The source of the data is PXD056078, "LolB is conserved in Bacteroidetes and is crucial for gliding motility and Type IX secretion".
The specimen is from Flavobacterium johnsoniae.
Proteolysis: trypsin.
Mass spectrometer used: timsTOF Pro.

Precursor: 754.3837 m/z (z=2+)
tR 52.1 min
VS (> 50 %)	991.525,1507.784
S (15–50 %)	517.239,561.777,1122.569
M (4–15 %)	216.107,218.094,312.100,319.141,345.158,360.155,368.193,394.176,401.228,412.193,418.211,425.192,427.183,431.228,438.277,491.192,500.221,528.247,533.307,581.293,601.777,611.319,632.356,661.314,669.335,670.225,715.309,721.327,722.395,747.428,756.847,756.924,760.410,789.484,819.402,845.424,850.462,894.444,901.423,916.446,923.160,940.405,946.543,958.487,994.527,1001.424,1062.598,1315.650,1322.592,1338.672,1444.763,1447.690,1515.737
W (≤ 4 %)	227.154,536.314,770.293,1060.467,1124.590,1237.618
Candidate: AVTNMPDFVSWIK
ID confidence: 0.90
Also possible: -
Modified residues: none
Theoretical neutral mass: 1506.7541 Da
Precursor error: -0.8 ppm
Bond coverage: 4 of 12
Protein: Ribosomal RNA small subunit methyltransferase G (rsmG, A5FJ42)
Fragment annotation: 991.525 = y8, 561.777 = y9++, 517.239 = b5, 1122.569 = y9, 533.307 = y4, 669.335 = y11++, 368.193 = b4-H2O, 491.192 = int(MPDF), 500.221 = b5-NH3, 360.155 = int(PDF)